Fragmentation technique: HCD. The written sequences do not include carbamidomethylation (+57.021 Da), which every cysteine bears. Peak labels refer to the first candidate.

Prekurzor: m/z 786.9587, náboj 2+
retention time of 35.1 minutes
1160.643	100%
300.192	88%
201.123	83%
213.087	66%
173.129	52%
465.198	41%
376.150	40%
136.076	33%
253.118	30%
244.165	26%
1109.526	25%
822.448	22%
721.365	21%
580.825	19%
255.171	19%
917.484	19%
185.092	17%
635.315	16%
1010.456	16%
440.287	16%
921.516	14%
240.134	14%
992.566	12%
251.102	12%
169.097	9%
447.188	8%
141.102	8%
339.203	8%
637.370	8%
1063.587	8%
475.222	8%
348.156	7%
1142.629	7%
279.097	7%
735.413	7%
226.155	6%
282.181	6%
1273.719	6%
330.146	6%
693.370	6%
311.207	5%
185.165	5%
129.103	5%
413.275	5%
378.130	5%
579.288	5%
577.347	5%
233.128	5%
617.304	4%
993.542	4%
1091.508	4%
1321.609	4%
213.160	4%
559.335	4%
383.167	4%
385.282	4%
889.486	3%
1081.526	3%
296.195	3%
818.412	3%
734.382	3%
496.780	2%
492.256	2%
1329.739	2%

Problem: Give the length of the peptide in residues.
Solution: Its length is 16 residues.

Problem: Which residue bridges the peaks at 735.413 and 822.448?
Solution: The residue matching the gap of 87.035 is serine (S), residue mass 87.032.

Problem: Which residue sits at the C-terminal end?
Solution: Lysine (K).

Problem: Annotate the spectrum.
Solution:
y1-H2O 129.103
internal PA-CO 141.102
internal PA 169.097
a2 173.129
internal IV-CO 185.165
b2 201.123
internal IV 213.160
y2-H2O 226.155
internal PAA 240.134
y2 244.165
b3-H2O 282.181
b3 300.192
internal PAAV 339.203
internal SSAH 383.167
a4 385.282
b4 413.275
y4 440.287
y10++ 496.780
y5 577.347
y12++ 580.825
y13++ 637.370
y7 735.413
y8 822.448
y9 921.516
y11 1063.587
y12-H2O 1142.629
y12 1160.643
y13 1273.719

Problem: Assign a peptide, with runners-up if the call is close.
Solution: SIVLPAAVSSAHPVPK
Probability correct: 0.99

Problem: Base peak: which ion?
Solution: m/z 1160.643: y12, the last 12 residues (PAAVSSAHPVPK), charge 1+.

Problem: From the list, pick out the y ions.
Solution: y2, y4, y5, y7, y8, y9, y10, y11, y12 and y13.

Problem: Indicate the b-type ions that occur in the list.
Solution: b2, b3 and b4.